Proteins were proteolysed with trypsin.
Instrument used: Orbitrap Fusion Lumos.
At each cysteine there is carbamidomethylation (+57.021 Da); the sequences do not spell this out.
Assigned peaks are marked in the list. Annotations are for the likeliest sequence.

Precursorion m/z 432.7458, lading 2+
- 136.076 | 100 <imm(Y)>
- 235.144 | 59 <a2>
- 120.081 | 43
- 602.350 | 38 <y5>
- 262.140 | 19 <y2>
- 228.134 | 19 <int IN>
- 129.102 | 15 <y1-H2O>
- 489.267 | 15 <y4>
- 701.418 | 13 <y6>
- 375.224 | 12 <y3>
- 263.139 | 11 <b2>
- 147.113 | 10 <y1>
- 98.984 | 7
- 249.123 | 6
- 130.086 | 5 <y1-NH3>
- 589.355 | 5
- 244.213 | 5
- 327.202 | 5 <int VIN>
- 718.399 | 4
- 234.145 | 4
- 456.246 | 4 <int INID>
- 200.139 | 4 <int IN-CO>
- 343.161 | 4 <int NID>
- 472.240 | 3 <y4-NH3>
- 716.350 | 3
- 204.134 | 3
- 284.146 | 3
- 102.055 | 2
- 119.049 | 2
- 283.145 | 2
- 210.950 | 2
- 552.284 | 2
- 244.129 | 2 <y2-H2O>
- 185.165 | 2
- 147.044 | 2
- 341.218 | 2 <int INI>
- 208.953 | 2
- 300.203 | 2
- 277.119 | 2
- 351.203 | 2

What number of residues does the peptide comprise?
Residue count: 7.

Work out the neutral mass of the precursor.
With 1.00728 as the proton mass, (m/z − 1.00728) × 2 = 863.477 Da.

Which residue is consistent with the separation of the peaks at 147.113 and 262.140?
Measured gap 115.027 versus residue mass 115.027: a match to aspartate (D).

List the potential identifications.
YVINIDK
Probability correct: 0.99
Competing matches: none found